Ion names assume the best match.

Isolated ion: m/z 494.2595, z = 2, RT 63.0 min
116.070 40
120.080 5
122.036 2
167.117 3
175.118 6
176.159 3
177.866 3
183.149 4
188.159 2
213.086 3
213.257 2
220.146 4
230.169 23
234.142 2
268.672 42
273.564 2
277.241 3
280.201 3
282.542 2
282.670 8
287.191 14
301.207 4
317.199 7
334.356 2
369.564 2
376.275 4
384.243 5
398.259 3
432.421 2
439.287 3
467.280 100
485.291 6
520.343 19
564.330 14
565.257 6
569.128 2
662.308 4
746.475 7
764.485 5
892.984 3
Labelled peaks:
  116.070 y1
  287.191 b1
  384.243 b2
  565.257 b3
  662.308 b4
  467.280 b3-H3PO4
  564.330 b4-H3PO4
  230.169 intact tag
Putative peptide: (+229.16)-GPT(+79.97)PPLP
Confidence: firm
Modified residues: a TMT 6/10/11-plex tag on the N-terminus and phosphorylation on T3; Molecular formula: C40[13C]4H72N8[15N]O14P; Mass error: +0.4 ppm; Matched intensity: 55%; Protein's organism: Homo sapiens; Neutral mass: 986.504 Da; Stretches of unproven order: P5-L6

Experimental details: Source species: Homo sapiens. Phosphoproteomics of three human biliary tract cancer cell lines treated briefly with the LAT1 inhibitor JPH203 versus untreated controls. Cells were treated for 15 or 30 minutes to find immediate phosphorylation signaling changes. The sample: material: biliary tract cancer cells; strain: KKU-055; time: 30 min; extract: Fe(III)-IMAC phosphopeptide enrichment. Proteins were proteolysed with trypsin. These spectra were measured on Q Exactive.